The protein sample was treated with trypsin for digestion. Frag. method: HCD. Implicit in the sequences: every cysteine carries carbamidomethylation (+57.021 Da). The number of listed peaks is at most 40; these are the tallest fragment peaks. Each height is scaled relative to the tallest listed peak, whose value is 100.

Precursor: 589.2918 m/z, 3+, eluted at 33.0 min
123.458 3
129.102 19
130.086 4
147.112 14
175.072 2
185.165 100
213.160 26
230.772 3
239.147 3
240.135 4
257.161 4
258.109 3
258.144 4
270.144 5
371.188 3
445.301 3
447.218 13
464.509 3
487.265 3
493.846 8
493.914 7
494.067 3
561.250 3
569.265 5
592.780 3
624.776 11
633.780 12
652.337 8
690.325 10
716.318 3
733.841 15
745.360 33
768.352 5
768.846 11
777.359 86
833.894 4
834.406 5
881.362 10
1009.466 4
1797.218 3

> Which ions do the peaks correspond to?
ion	m/z
a2+	185.165
y14++	777.359
y14-CH4SO++	745.360
b2+	213.160
y1-H2O+	129.102
y13++	733.841
y1+	147.112
y4+	447.218
y11++	633.780
y11-H2O++	624.776
y14-NH3++	768.846
y12++	690.325
y8+	881.362
y10++	569.265
y14-H2O++	768.352
int QK	257.161
y1-NH3+	130.086
y2-H2O+	258.144
y15++	833.894
y9+	1009.466
y7-CH4SO+	716.318
int EQ	258.109
int SS	175.072

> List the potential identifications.
VISSIEQKTM[+15.9949]ADGNEK
Est. probability: 0.99

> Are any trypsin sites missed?
1 missed, following K8.

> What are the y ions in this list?
y1, y4, y8, y9, y10, y11, y12, y13, y14 and y15.

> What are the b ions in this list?
b2.